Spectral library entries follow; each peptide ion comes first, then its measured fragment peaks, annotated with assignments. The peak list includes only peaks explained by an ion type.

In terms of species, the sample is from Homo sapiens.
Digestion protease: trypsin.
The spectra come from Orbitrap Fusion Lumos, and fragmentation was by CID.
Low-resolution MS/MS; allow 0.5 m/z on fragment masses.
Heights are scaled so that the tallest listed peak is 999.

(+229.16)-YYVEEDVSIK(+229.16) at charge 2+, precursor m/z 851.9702
{365.3, 95} "a1"
{376.3, 228} "y1"
{393.3, 198} "b1"
{489.4, 128} "y2"
{528.4, 82} "a2"
{556.4, 328} "b2"
{557.4, 40} "b2 13C"
{576.5, 321} "y3"
{655.4, 309} "b3"
{656.3, 20} "b3 13C"
{657.5, 38} "y4-H2O"
{675.5, 832} "y4"
{676.5, 25} "y4 13C"
{773.4, 65} "y5-NH3"
{774.5, 41} "y5-NH3 13C"
{784.5, 366} "b4"
{785.4, 26} "b4 13C"
{790.5, 250} "y5"
{843.1, 220} "parent-H2O²⁺"
{901.6, 41} "y6-H2O"
{913.5, 164} "b5"
{919.6, 257} "y6"
{1028.6, 999} "b6"
{1029.5, 51} "b6 13C"
{1030.5, 65} "y7-H2O"
{1048.6, 389} "y7"
{1049.5, 18} "y7 13C"
{1099.7, 34} "a7"
{1127.6, 210} "b7"
{1128.4, 27} "b7 13C"
{1129.7, 20} "y8-H2O"
{1147.7, 347} "y8"
{1196.7, 123} "b8-H2O"
{1214.7, 208} "b8"
{1309.8, 273} "b9-H2O"
{1310.8, 469} "y9"
{1327.8, 55} "b9"
ID confidence: 0.99

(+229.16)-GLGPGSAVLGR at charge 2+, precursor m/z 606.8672
{215.2, 59} "y2-NH3"
{287.2, 201} "b1"
{328.3, 118} "y3-NH3"
{345.2, 68} "y3"
{372.3, 245} "a2"
{400.3, 360} "b2"
{444.3, 59} "y4"
{457.3, 326} "b3"
{515.4, 114} "y5"
{597.9, 999} "parent-H2O²⁺"
{659.5, 81} "y7"
{680.4, 105} "b6-H2O"
{698.5, 146} "b6"
{751.5, 63} "b7-H2O"
{756.5, 392} "y8"
{769.5, 460} "b7"
{796.4, 55} "y9-NH3"
{813.5, 645} "y9"
{814.4, 70} "y9 13C"
{840.6, 66} "a8"
{868.6, 571} "b8"
{926.6, 147} "y10"
{981.7, 279} "b9"
{1038.7, 225} "b10"
ID confidence: 0.99

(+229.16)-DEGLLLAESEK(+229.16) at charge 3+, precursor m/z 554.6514
{376.4, 999} "y1"
{377.4, 348} "y1 13C"
{388.0, 152} "y5-H2O²⁺"
{436.1, 682} "b6²⁺"
{471.7, 904} "b7²⁺"
{505.4, 418} "y2"
{506.4, 174} "y2 13C"
{536.3, 890} "b8²⁺"
{549.1, 129} "parent-H2O³⁺"
{574.4, 64} "y3-H2O"
{579.8, 481} "b9²⁺"
{592.5, 438} "y3"
{593.4, 202} "y3 13C"
{644.4, 327} "b4"
{703.5, 112} "y4-H2O"
{721.5, 164} "y4"
{757.5, 242} "b5"
{792.5, 64} "y5"
{870.6, 204} "b6"
{941.6, 72} "b7"
ID confidence: 0.99

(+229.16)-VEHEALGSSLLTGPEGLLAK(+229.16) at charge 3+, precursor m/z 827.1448
{376.4, 222} "y1"
{447.3, 542} "y2"
{455.0, 85} "b6²⁺"
{478.9, 65} "y7²⁺"
{483.4, 52} "b7²⁺"
{507.5, 197} "y8²⁺"
{526.9, 39} "b8²⁺"
{560.5, 472} "y3"
{561.4, 183} "y3 13C"
{567.5, 53} "a3"
{570.4, 121} "b9²⁺"
{605.5, 134} "y10-H2O²⁺"
{614.4, 69} "y10²⁺"
{617.9, 704} "b10-H2O²⁺"
{627.0, 390} "b10²⁺"
{670.9, 97} "y11²⁺"
{673.5, 218} "y4"
{674.4, 47} "y4 13C"
{683.5, 951} "b11²⁺"
{714.5, 168} "y12²⁺"
{725.0, 810} "b12-H2O²⁺"
{730.6, 214} "y5"
{734.1, 992} "b12²⁺"
{753.5, 931} "b13-H2O²⁺"
{762.6, 427} "b13²⁺"
{795.5, 32} "b5"
{866.6, 106} "b15-H2O²⁺"
{875.6, 300} "b15²⁺"
{904.1, 301} "b16²⁺"
{908.6, 103} "b6"
{951.7, 122} "b17-H2O²⁺"
{956.7, 937} "y7"
{957.6, 131} "y7 13C"
{960.7, 918} "b17²⁺"
{1008.1, 115} "b18-H2O²⁺"
{1013.7, 999} "y8"
{1014.8, 78} "y8 13C"
{1017.2, 989} "b18²⁺"
{1052.7, 847} "b19²⁺ or b8"
{1096.8, 33} "y9-H2O"
{1114.8, 669} "y9"
{1139.6, 33} "b9"
{1209.8, 36} "y10-H2O"
{1227.8, 186} "y10"
{1228.6, 40} "y10 13C"
{1365.8, 164} "b11"
{1466.9, 151} "b12"
{1523.9, 140} "b13"
ID confidence: 0.99

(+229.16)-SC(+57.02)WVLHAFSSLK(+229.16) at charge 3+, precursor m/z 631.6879
{376.3, 282} "y1"
{377.4, 22} "y1 13C"
{477.3, 24} "b2"
{489.3, 208} "y2"
{490.4, 21} "y2 13C"
{506.8, 928} "b6²⁺"
{509.9, 219} "y7²⁺"
{542.4, 999} "b7²⁺"
{576.5, 267} "y3"
{577.4, 21} "y3 13C"
{616.0, 532} "y9²⁺ or b8²⁺"
{650.4, 175} "b9-H2O²⁺"
{659.4, 191} "b9²⁺"
{663.5, 580} "y4"
{664.6, 27} "y4 13C"
{693.8, 174} "b10-H2O²⁺"
{750.5, 207} "b11-H2O²⁺"
{762.5, 208} "b4"
{763.4, 34} "b4 13C"
{792.5, 32} "y5-H2O"
{810.6, 622} "y5"
{811.6, 75} "y5 13C"
{875.6, 514} "b5"
{876.5, 64} "b5 13C"
{881.6, 438} "y6"
{882.6, 66} "y6 13C"
{1012.6, 23} "b6"
ID confidence: 0.99